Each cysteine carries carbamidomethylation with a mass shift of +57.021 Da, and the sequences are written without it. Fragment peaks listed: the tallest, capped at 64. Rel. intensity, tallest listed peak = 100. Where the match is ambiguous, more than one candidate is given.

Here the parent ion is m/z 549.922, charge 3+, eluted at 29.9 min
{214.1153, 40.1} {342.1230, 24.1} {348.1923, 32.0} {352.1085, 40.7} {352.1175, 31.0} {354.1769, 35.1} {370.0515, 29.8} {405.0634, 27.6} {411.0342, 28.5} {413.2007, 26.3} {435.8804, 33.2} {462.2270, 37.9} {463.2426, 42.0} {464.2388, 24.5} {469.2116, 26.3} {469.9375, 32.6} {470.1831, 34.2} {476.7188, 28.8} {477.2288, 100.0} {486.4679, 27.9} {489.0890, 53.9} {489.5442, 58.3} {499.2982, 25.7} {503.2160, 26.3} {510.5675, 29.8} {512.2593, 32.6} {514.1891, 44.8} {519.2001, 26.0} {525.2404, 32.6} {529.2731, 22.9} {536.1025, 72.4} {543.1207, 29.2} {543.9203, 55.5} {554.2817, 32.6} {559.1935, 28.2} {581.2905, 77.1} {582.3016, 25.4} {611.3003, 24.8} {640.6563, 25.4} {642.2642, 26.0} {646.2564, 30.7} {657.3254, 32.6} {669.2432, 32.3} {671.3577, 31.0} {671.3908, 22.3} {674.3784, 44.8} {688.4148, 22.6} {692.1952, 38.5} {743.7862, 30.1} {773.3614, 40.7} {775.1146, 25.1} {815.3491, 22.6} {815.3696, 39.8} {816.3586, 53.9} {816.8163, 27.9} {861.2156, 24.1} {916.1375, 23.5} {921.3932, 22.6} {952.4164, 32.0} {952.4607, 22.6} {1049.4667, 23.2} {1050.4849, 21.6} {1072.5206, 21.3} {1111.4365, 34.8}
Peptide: QEEVIPHHSEWEK
Conf.: long shot
Runners-up: none in contention
Precursor neutral mass: 1646.744 Da
Peak labels:
462.2270,y3
815.3696,y6
952.4164,y7
476.7188,y7++
1049.4667,y8
525.2404,y8++
581.2905,b5-H2O
952.4607,b8-H2O
477.2288,b8-NH3++
543.9203,precursor-H2O+++

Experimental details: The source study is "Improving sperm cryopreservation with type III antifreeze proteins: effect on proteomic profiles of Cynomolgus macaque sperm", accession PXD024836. Experimental condition: organism: Macaca fascicularis; material: sperm. Peptides were generated by digestion with trypsin. Instrument | timsTOF Pro.